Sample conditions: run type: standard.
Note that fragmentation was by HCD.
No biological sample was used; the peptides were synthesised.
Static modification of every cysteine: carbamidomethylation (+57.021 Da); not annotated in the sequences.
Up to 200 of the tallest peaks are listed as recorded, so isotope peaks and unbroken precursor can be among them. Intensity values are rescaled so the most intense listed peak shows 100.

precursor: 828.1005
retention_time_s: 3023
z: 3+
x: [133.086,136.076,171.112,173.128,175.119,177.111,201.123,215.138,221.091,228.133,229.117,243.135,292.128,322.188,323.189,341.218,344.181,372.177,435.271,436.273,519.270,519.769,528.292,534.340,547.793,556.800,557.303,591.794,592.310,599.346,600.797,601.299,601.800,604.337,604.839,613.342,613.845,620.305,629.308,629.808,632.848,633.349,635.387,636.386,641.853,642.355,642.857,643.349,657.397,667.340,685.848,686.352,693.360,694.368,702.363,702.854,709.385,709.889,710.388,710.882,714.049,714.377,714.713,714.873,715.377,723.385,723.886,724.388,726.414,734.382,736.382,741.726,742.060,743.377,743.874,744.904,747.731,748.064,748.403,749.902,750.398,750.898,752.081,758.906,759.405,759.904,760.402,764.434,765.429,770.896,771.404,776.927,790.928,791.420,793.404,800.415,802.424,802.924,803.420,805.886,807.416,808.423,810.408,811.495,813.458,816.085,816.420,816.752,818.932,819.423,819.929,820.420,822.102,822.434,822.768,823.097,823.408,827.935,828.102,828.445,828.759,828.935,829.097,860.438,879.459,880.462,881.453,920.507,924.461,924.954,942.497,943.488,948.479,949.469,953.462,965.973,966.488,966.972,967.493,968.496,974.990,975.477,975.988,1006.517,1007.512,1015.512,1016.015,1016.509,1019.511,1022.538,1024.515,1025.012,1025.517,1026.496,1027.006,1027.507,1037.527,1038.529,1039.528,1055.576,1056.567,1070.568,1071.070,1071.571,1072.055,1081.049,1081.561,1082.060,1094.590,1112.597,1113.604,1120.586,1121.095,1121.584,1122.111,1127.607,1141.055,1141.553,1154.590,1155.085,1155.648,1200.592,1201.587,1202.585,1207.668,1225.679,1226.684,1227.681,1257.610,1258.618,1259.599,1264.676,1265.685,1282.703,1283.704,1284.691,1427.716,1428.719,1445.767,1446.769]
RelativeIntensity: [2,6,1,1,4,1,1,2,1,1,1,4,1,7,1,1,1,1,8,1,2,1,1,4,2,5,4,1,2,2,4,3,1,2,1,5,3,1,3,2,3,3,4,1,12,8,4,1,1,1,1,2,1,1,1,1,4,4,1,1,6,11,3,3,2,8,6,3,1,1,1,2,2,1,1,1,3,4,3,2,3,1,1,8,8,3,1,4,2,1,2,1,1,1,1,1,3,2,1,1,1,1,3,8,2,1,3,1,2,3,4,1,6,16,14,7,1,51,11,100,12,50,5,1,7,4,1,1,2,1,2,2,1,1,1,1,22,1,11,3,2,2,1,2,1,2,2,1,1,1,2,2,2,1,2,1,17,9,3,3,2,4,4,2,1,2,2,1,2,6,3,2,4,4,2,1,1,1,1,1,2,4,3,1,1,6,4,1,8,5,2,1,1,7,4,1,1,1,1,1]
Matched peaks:
  175.119 y(1)+ +R
  322.188 y(2)+ +F
  435.271 y(3)+ +L
  534.340 y(4)+ +V
  635.387 y(5)+ +T
  764.434 y(6)+ +E
  879.459 y(7)+ +D
  966.488 y(8)+ +S
  1037.527 y(9)+ +A
  519.270 y(9)++
  1200.592 y(10)+ +Y
  600.797 y(10)++
  1257.610 y(11)+ +G
  629.308 y(11)++
  685.848 y(12)++ +L
  1427.716 y(13)+ +G
  770.896 y(14)++ +L
  1006.517 y(18)++
  1120.586 y(20)++ +EV
  243.135 b(2)+ +EL
  372.177 b(3)+ +E
  726.414 b(6)+ +VRV
  813.458 b(7)+ +S
  942.497 b(8)+ +E
  1055.576 b(9)+ +L
  528.292 b(9)++
  1112.597 b(10)+ +G
  556.800 b(10)++
  1225.679 b(11)+ +L
  613.342 b(11)++
  1282.703 b(12)+ +G
  641.853 b(12)++
  1445.767 b(13)+ +Y
  723.385 b(13)++
  758.906 b(14)++ +A
  802.424 b(15)++ +S
  924.461 b(17)++ +DE
  974.990 b(18)++ +T
  1024.515 b(19)++ +V
  1081.049 b(20)++ +L
  1154.590 b(21)++ +F
  948.479 y(8)-H2O+
  949.469 y(8)-NH3+
  1019.511 y(9)-H2O+
  591.794 y(10)-H2O++
  620.305 y(11)-H2O++
  709.385 b(6)-NH3+
  1094.590 b(10)-H2O+
  547.793 b(10)-H2O++
  1207.668 b(11)-H2O+
  604.337 b(11)-H2O++
  1264.676 b(12)-H2O+
  632.848 b(12)-H2O++
  714.377 b(13)-H2O++
  749.902 b(14)-H2O++
  750.398 b(14)-NH3++
  793.404 b(15)-H2O++
  965.973 b(18)-H2O++
  1015.512 b(19)-H2O++
  1016.015 b(19)-NH3++
  1072.055 b(20)-H2O++
  215.138 a(2)+
  344.181 a(3)+
  822.102 prec-H2O+++
  822.434 prec-NH3+++
  828.102 prec+++
  171.112 internal LG
  173.128 internal TV-CO
  201.123 internal TV
  221.091 internal GY
  228.133 internal GLG
  229.117 internal EV
  292.128 internal GYA
  341.218 internal LGLG
  136.076 Y immonium
  323.189 y(2)+ isotope
  436.273 y(3)+ isotope
  519.769 y(9)++ isotope
  557.303 b(10)++ isotope
  601.299 y(10)++ isotope
  601.800 y(10)++ 2nd isotope
  604.839 b(11)-H2O++ isotope
  613.845 b(11)++ isotope
  629.808 y(11)++ isotope
  633.349 b(12)-H2O++ isotope
  636.386 y(5)+ isotope
  642.355 b(12)++ isotope
  642.857 b(12)++ 2nd isotope
  686.352 y(12)++ isotope
  710.388 b(6)-NH3+ isotope
  714.873 b(13)-H2O++ isotope
  715.377 b(13)-H2O++ 2nd isotope
  723.886 b(13)++ isotope
  724.388 b(13)++ 2nd isotope
  750.898 b(14)-NH3++ isotope
  759.405 b(14)++ isotope
  759.904 b(14)++ 2nd isotope
  760.402 b(14)++ 3rd isotope
  802.924 b(15)++ isotope
  803.420 b(15)++ 2nd isotope
  822.768 prec-NH3+++ isotope
  823.097 prec-NH3+++ 2nd isotope
  880.462 y(7)+ isotope
  967.493 y(8)+ isotope
  968.496 y(8)+ 2nd isotope
  1016.509 b(19)-NH3++ isotope
  1025.012 b(19)++ isotope
  1025.517 b(19)++ 2nd isotope
  1038.529 y(9)+ isotope
  1039.528 y(9)+ 2nd isotope
  1113.604 b(10)+ isotope
  1121.095 y(20)++ isotope
  1155.085 b(21)++ isotope
  1201.587 y(10)+ isotope
  1202.585 y(10)+ 2nd isotope
  1226.684 b(11)+ isotope
  1227.681 b(11)+ 2nd isotope
  1258.618 y(11)+ isotope
  1265.685 b(12)-H2O+ isotope
  1283.704 b(12)+ isotope
  1428.719 y(13)+ isotope
  1446.769 b(13)+ isotope
Best match: ELEVRVSELGLGYASDETVLFR
Confidence in the match: 99%
Also possible: none
PTMs: none
Chemical formula: C110H176N28O37
Monoisotopic mass: 2481.2751 Da
Cleavages seen: 19 of 21